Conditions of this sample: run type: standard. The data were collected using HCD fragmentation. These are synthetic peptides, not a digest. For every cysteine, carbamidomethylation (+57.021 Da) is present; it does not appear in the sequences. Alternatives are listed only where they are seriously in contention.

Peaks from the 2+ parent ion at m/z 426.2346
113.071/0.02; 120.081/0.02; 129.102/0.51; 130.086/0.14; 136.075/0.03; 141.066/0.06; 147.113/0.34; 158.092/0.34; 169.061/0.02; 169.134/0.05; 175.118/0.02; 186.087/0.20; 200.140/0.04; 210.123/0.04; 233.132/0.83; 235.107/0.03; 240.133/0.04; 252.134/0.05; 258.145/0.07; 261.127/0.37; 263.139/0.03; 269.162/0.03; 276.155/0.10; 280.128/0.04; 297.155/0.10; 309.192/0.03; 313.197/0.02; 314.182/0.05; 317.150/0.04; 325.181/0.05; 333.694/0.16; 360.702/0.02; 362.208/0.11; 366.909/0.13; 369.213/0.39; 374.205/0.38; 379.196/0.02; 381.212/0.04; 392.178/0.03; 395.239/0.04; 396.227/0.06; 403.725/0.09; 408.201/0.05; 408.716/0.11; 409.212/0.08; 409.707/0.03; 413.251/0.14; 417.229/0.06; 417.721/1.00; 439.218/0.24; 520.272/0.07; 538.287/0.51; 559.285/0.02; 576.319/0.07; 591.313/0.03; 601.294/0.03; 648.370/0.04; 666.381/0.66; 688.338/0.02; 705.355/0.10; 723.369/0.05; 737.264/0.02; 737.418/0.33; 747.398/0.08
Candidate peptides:
* NAKVYEK (high, 99%)
PTMs: none | Chemical formula: C38H62N10O12 | Monoisotopic mass: 850.4549 Da | Precursor mass error: -0.3 ppm | Stretches of unproven order: none
Annotated peaks:
- y1-H2O, 129.102
- y1-NH3, 130.086
- immonium Y, 136.075
- y1, 147.113
- a2, 158.092
- b2-NH3, 169.061
- b2, 186.087
- int. AK, 200.140
- y2-H2O, 258.145
- int. VY, 263.139
- y2, 276.155
- b3-NH3, 297.155
- b3, 314.182
- y5-NH3++, 325.181
- y5++, 333.694
- y6-NH3++, 360.702
- y6++, 369.213
- b4-H2O, 395.239
- b4-NH3, 396.227
- b4, 413.251
- precursor-H2O++, 417.229
- precursor-NH3++, 417.721
- y3, 439.218
- y4-H2O, 520.272
- y4, 538.287
- b5-NH3, 559.285
- b5, 576.319
- y5-H2O, 648.370
- y5, 666.381
- b6, 705.355
- y6, 737.418